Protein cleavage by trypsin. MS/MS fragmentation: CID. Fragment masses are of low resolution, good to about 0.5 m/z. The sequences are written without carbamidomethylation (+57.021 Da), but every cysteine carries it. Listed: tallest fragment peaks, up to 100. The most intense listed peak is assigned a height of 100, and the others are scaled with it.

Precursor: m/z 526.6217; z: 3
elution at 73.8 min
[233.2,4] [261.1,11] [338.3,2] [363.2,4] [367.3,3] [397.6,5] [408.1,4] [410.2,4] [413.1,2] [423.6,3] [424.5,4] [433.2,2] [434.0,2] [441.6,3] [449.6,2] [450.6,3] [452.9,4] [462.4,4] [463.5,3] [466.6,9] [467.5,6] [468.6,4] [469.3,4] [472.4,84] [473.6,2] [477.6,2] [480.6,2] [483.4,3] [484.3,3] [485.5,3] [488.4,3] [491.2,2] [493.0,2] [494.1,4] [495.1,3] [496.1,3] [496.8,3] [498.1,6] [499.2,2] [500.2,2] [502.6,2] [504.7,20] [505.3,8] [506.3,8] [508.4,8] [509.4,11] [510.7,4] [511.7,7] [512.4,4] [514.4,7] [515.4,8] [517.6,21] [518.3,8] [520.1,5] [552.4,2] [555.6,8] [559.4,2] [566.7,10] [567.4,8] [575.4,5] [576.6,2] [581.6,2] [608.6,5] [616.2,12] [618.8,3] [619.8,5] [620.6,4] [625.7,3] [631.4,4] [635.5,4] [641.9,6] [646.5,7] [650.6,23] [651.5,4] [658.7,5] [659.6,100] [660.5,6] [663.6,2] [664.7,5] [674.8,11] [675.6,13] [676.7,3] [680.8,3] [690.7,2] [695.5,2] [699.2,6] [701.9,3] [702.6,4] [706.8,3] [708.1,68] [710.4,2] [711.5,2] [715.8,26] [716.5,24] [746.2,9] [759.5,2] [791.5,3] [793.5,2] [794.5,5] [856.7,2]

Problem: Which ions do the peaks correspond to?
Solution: 261.1: b2; 363.2: y3; 466.6: b8²⁺ or y13-H2O³⁺; 472.4: y13³⁺; 566.7: y10²⁺; 616.2: y11²⁺; 659.6: y12²⁺; 708.1: y13²⁺; 716.5: b13²⁺; 759.5: y7

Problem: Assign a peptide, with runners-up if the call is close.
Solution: YPSVTRDIALVTDK
Match confidence: firm
Other candidates: none close

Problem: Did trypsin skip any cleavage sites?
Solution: 1, on the C-terminal side of R6.

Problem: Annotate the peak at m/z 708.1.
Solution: At m/z 708.1 the ion is y13²⁺, which denotes the last 13 residues (PSVTRDIALVTDK), charge 2+.